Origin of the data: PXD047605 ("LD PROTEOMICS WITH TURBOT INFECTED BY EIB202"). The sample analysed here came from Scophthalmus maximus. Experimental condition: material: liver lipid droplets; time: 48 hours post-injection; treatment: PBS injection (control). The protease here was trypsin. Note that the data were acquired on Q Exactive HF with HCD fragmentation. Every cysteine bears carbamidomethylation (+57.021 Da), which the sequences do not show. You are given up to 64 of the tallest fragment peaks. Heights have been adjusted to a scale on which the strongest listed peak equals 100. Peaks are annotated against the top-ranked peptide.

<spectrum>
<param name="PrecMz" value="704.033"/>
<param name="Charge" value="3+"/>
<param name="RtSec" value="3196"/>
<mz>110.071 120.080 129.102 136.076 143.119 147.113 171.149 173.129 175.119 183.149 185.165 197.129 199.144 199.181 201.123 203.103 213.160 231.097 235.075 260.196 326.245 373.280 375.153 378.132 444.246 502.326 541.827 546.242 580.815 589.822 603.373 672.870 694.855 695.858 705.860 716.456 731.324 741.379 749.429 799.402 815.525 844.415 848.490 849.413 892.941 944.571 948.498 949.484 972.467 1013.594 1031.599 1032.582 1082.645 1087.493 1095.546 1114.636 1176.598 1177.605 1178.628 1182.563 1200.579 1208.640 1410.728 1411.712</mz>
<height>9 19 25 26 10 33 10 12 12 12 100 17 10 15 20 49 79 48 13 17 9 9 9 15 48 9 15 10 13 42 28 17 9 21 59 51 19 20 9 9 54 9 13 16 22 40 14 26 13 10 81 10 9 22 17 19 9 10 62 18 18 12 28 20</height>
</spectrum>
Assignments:
175.119 y1 +R
546.242 y4 +M(ox)HS
731.324 y6 +NA
844.415 y7 +I
972.467 y8 +Q
1087.493 y9 +D
1200.579 y10 +L
1410.728 y12 +PI
705.860 y12++
741.379 y13++ +A
849.413 y15++ +TD
892.941 y16++ +S
949.484 y17++ +L
213.160 b2 +IV
326.245 b3 +L
1182.563 y10-H2O
185.165 a2
375.153 int STDA
110.071 imm H
Top candidate: IVLSTDAPILDQINAM(ox)HSR - 90%
Chemical formula: C90H152N26O30S
Bond coverage: 12 of 18
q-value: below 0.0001
Apparently also in the isolation window: TEM(ox)SEVLTEILK/2 at m/z 704.87, with y1 147.113, b2 231.097, y2 260.196, y3 373.280, b3 378.132, y4 502.326, y5 603.373, y6 716.456, y7 815.525, y8 944.571, y9 1031.599, y10 1178.628